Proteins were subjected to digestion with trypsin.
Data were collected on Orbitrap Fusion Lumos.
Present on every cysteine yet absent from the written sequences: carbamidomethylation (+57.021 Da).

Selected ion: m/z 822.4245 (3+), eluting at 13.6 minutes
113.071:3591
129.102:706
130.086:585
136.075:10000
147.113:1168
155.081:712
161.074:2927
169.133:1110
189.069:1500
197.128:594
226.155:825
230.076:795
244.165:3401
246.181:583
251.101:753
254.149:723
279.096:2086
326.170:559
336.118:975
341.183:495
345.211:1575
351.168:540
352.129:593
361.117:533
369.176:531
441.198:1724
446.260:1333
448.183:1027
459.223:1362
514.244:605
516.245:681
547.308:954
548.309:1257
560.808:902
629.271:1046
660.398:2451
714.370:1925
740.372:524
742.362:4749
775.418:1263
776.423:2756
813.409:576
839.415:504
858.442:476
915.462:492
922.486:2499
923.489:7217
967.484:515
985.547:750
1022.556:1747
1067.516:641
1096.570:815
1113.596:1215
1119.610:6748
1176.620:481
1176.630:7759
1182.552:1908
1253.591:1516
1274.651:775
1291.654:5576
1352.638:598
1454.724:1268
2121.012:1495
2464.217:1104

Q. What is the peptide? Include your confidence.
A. DRWGNIPLDDAVQFNHLEVVK, secure

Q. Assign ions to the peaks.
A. 147.113 = y1+, 246.181 = y2+, 985.547 = y8+, 1113.596 = y9+, 742.362 = b6+, 839.415 = b7+, 1067.516 = b9+, 1182.552 = b10+, 1253.591 = b11+, 2121.012 = b18+, 129.102 = y1-H2O+, 130.086 = y1-NH3+, 1096.570 = y9-NH3+, 714.370 = a6+

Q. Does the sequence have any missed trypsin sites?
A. Missed cleavages: 1; C-terminal to R2.

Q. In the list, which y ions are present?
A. y1, y2, y8 and y9.

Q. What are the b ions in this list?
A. b6, b7, b9, b10, b11 and b18.